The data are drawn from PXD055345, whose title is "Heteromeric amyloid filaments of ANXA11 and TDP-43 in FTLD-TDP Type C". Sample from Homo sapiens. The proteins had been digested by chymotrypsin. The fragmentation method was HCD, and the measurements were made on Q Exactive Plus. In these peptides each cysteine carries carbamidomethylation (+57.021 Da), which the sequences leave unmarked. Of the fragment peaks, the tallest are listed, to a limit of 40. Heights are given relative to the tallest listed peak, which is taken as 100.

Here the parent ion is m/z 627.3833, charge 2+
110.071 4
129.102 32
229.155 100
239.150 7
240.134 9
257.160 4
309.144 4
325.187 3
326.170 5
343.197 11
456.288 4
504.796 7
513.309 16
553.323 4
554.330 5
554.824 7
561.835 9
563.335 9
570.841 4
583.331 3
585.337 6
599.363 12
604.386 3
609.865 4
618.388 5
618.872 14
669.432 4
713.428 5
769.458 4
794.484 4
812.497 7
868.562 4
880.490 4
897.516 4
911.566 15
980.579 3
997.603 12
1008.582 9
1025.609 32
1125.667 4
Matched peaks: 229.155 y(2), 1025.609 b(9), 513.309 b(9)^2, 911.566 b(8), 618.872 precursor-NH3^2, 997.603 y(9), 343.197 y(3), 561.835 b(10)^2, 1008.582 b(9)-NH3, 563.335 y(10)^2, 240.134 b(2)-NH3, 239.150 b(2)-H2O, 504.796 b(9)-NH3^2, 554.824 y(10)-NH3^2, 812.497 b(7), 585.337 b(5), 554.330 y(10)-H2O^2, 326.170 y(3)-NH3, 713.428 b(6), 257.160 b(2), 868.562 y(8), 794.484 b(7)-H2O, 669.432 y(6), 1125.667 y(10), 456.288 b(8)^2, 553.323 b(10)-NH3^2, 980.579 y(9)-NH3, 325.187 y(3)-H2O
Peptide: KQEAKKVVNPL
Estimated confidence: 99%
Chemical formula: C56H100N16O16 | Calculated monoisotopic mass: 1252.7503 Da | Explained intensity: 79% | Protein: Large ribosomal subunit protein eL8 (RPL7A, P62424) | Taxon: Homo sapiens | Specificity: one end was not made by the enzyme | Stretches of unproven order: A4-K5